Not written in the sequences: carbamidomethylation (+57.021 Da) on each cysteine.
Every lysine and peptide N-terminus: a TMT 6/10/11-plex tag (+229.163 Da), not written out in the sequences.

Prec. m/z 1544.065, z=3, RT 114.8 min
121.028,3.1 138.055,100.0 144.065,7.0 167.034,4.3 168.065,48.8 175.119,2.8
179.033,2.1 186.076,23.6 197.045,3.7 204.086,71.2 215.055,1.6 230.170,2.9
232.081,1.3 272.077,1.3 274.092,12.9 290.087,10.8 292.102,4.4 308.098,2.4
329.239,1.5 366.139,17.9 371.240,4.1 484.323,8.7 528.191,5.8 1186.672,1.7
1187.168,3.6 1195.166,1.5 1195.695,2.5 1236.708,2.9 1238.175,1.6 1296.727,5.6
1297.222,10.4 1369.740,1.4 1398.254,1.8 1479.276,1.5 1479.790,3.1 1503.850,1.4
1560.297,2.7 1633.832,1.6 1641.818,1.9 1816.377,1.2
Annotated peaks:
- y1, 175.119
- y3, 371.240
- y4, 484.323
- b1, 329.239
- HexNAc fragment oxonium, 138.055
- HexNAc fragment oxonium, 144.065
- HexNAc-2H2O oxonium, 168.065
- HexNAc-H2O oxonium, 186.076
- HexNAc oxonium, 204.086
- HexHexNAc oxonium, 366.139
- Hex2HexNAc oxonium, 528.191
- Y0^2, 1195.166
- Y1^2, 1296.727
- Y1+Fuc^2, 1369.740
- Y2^2, 1398.254
- Y3^2, 1479.276
- Y4^2, 1560.297
- whole tag, 230.170
- Y1^2 M+1, 1297.222
- Y3^2 M+1, 1479.790
Call: VTNETLTLTFTVLQDIPVR with an N-glycan of about 2239 Da, composition not settled, taking the precursor as the M+2 isotope peak (prob. 0.90)

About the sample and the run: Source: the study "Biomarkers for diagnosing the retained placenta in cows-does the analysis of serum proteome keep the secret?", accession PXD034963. The sample was sourced from Bos taurus. Experimental condition: material: serum; time: 12-24 h after calving; mixed groups: retained placenta and physiologic puerperium samples plus pooled internal standard. Protease used: trypsin. Run on Q Exactive.